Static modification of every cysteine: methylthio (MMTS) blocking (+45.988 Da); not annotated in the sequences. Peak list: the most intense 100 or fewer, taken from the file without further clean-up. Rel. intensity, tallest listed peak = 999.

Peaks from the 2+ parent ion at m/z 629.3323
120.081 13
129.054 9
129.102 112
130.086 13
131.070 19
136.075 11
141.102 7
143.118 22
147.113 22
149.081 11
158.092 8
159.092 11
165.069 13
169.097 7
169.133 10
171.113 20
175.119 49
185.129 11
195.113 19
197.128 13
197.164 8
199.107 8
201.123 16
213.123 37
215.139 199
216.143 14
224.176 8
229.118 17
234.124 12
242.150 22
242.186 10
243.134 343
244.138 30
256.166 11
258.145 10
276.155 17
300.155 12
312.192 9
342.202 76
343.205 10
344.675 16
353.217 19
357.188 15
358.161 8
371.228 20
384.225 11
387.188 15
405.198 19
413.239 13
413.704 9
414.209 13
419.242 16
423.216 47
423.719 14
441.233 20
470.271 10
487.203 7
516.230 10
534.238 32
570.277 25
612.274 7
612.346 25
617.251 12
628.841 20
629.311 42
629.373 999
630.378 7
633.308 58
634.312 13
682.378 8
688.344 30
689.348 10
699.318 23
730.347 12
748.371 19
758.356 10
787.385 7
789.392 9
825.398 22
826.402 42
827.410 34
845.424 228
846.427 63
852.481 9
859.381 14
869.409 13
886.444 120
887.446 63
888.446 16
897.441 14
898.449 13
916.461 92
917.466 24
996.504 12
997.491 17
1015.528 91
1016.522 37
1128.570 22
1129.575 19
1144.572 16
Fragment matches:
147.113	y1
276.155	y2
405.198	y3
534.238	y4
633.308	y5
845.424	y7
423.216	y7++
916.461	y8
1015.528	y9
1144.572	y10
243.134	b2
342.202	b3
413.239	b4
129.102	y1-H2O
130.086	y1-NH3
258.145	y2-H2O
387.188	y3-H2O
516.230	y4-H2O
414.209	y7-H2O++
215.139	a2
143.118	internal VA-CO
171.113	internal VA
185.129	internal P(+15.99)V-CO
201.123	internal EV-CO
213.123	internal P(+15.99)V
229.118	internal EV
300.155	internal EVA
312.192	internal P(+15.99)VV
358.161	internal VEE
441.233	internal P(+15.99)VVE
487.203	internal VEEE
570.277	internal P(+15.99)VVEE
699.318	internal P(+15.99)VVEEE
216.143	a2 13C
244.138	b2 13C
343.205	b3 13C
423.719	y7++ 13C
634.312	y5 13C
846.427	y7 13C
917.466	y8 13C
Leading candidate: LEVAP(+15.99)VVEEEK, tentative, 50%

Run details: The biological source of the sample is Marchantia polymorpha. Proteolytic enzyme: trypsin. MS/MS on Orbitrap Exploris 480, fragmentation by HCD.